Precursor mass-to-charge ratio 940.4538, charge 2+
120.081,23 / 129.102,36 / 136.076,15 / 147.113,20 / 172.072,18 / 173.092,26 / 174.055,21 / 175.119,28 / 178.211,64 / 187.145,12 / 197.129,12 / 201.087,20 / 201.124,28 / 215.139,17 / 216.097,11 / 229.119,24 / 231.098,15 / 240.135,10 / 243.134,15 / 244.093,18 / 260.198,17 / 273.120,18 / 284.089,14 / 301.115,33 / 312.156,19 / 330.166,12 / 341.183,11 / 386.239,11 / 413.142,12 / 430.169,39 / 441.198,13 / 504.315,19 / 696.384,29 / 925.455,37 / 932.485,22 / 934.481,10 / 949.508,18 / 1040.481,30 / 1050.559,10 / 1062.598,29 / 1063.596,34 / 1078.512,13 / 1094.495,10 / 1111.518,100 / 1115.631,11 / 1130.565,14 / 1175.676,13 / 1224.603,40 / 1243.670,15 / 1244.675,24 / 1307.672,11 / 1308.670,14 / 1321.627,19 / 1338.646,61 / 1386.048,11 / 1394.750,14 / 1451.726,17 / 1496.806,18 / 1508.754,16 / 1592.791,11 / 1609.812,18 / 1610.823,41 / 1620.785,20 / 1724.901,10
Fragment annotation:
175.119: y1
696.384: y5
925.455: y7
1040.481: y8
1111.518: y9
1224.603: y10
1338.646: y11
1451.726: y12
1508.754: y13
1094.495: y9-NH3
1321.627: y11-NH3
273.120: int(TNG)
301.115: int(ADN)
120.081: imm(F)
Peptide matches:
- (ac)-NTNGLNIADNDFNFLR: very strong
PTMs: acetylation on the N-terminus
Backbone bonds with an ion: 9 of 15
Neutral mass: 1878.893 Da
Residues whose order the peaks leave open: N1-N3, N10-D11, F12-L15

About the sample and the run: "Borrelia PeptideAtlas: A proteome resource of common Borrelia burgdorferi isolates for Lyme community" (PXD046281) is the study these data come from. Source organism: Borreliella burgdorferi. Experimental condition: run type: fraction series; strain: B31-5A4; extract: total proteome, high pH reversed-phase fractionation; fraction: fraction 2.